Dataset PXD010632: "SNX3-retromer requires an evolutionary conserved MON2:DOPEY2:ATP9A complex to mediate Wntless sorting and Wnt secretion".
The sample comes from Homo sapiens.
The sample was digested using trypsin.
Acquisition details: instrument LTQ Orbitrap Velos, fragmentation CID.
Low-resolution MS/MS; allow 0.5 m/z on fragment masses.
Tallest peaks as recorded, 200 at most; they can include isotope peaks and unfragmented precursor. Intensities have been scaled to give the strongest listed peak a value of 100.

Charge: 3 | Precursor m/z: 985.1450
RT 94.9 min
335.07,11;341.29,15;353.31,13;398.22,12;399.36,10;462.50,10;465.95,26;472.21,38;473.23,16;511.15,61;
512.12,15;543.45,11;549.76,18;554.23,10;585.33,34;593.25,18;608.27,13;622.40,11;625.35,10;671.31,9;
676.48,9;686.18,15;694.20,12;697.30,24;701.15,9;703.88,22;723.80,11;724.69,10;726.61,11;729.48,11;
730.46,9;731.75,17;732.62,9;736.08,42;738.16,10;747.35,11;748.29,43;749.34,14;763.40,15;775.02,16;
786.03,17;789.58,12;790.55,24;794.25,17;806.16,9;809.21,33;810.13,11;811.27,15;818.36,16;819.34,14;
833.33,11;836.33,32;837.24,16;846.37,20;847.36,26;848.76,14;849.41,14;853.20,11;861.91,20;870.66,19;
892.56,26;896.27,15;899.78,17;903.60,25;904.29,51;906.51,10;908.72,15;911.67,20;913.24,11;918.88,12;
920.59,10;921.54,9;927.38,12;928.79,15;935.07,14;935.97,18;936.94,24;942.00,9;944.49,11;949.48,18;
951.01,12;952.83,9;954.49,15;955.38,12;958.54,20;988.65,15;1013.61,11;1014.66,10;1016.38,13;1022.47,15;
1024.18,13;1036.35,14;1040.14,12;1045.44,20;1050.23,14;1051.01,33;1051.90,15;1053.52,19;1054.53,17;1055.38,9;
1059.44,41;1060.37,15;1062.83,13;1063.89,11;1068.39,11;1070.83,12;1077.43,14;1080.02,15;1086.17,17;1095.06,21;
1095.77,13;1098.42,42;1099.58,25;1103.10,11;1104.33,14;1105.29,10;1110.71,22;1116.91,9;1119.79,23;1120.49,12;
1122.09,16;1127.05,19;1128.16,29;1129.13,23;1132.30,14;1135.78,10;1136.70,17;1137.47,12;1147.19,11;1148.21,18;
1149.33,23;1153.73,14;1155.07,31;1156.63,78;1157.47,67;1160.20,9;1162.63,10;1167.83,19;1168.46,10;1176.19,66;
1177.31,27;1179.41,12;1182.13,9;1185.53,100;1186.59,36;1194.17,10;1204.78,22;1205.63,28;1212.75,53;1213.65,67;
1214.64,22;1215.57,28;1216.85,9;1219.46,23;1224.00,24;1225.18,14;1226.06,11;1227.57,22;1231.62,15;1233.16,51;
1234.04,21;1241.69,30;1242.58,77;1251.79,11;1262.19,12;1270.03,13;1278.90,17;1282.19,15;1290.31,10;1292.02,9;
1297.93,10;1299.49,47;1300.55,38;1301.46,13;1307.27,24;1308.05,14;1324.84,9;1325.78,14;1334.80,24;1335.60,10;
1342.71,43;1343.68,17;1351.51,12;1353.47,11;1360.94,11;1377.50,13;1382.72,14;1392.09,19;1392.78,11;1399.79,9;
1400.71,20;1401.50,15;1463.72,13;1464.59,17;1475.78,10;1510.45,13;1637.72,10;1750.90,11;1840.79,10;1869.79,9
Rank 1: EDGNILGHK(+8)LEYNYNSHNVYIMADK(+8)
Posterior probability: 0.99
Elemental formula: C117[13C]12H193N31[15N]4O42S
Cleavages seen: 15 of 24
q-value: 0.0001
Species: Aequorea victoria
Stretches of unproven order: E1-I5, K9-L10, E11-N13, H17-N18, D24-K25
Fragment ions:
  472.21 y4+
  585.33 y5+
  748.29 y6+
  847.36 y7+
  1098.42 y9+
  1185.53 y10+
  1299.49 y11+
  731.75 y12++
  935.07 y15++
  1059.44 y17++
  1128.16 y18++
  1156.63 y19++
  809.21 y20+++
  836.33 b8+
  736.08 b19+++
  1241.69 b21++
  1307.27 b22++
  1342.71 b23++
  1168.46 y10-NH3+
  511.15 b5-H2O+
  818.36 b8-H2O+
  1176.19 b20-H2O++
  473.23 y4+ 13C
  749.34 y6+ 13C
  837.24 b8+ 13C
  1099.58 y9+ 13C
  1186.59 y10+ 13C
  1300.55 y11+ 13C